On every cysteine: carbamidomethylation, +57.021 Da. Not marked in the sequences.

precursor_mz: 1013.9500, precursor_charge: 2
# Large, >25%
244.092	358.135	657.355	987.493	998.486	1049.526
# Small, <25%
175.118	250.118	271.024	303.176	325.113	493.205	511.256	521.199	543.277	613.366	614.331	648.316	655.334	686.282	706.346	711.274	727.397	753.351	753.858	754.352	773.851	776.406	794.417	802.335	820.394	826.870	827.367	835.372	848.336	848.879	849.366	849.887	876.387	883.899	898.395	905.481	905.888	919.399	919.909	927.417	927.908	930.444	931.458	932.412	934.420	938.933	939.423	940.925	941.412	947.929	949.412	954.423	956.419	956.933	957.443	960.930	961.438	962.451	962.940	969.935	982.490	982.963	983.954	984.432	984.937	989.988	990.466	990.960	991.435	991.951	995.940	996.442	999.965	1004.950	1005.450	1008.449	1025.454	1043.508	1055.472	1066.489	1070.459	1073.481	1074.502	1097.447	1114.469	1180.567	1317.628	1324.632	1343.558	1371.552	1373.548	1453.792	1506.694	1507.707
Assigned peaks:
b2 244.09
b3 358.14
a4 493.21
b4 521.20
y14++ 753.86
y15-NH3++ 826.87
y15++ 835.37
y16-NH3++ 883.90
b9 930.44
y17-NH3++ 947.93
y17++ 956.42
precursor-H2O++ 1004.95
precursor-NH3++ 1005.45
b10 1043.51
b11 1180.57
b12 1317.63
y14 1506.69
y14 isotope 1507.71
Top candidate: DQNYPGAIAIHHPNVAEK, carrying an iron(III) ion in place of three protons (+52.911 Da) at an undetermined site (very low, 25%); something unlisted (medium, 75%)

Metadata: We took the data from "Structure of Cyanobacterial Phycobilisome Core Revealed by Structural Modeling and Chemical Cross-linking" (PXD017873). Sample source (organism): Synechocystis sp. PCC 6803 substr. GT-S. Conditions of this sample: treatment: BS3 chemical cross-linking. The protease used was trypsin. Which instrument? Q Exactive HF.